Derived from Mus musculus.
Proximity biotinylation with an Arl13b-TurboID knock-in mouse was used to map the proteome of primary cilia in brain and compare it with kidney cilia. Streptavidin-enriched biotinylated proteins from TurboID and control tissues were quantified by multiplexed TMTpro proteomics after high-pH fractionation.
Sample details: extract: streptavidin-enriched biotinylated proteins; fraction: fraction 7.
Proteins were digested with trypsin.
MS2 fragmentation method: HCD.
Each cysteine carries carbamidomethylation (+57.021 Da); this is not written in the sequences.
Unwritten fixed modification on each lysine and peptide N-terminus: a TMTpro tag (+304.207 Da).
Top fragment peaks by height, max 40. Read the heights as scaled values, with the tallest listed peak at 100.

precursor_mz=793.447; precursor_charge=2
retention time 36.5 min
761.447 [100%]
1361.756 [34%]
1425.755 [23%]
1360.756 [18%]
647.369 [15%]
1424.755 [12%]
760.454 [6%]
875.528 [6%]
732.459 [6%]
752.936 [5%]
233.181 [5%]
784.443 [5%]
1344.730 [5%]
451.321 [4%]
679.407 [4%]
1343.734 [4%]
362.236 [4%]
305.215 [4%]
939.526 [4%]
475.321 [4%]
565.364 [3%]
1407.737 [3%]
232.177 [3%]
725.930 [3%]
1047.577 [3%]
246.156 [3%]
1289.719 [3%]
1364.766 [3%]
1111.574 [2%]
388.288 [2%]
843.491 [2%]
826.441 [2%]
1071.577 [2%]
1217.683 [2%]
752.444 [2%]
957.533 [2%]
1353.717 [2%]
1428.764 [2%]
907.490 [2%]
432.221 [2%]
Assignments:
* 451.321 = y1+
* 565.364 = y2+
* 679.407 = y3+
* 826.441 = y4+
* 939.526 = y5+
* 1111.574 = y7+
* 362.236 = b1+
* 475.321 = b2+
* 647.369 = b4+
* 760.454 = b5+
* 907.490 = b6+
* 875.528 = y5-CH4SO+
* 1047.577 = y7-CH4SO+
* 843.491 = b6-CH4SO+
* 957.533 = b7-CH4SO+
* 1071.577 = b8-CH4SO+
* 732.459 = a5+
* 761.447 = p-CH4SO++
* 784.443 = p-H2O++
* 305.215 = whole tag
Best match: GLGDIM[+15.9949]NNK [0.99]
Mods: oxidation on M6
Elemental formula: C55[13C]14H118N14[15N]4O21S
Matched intensity: 57%
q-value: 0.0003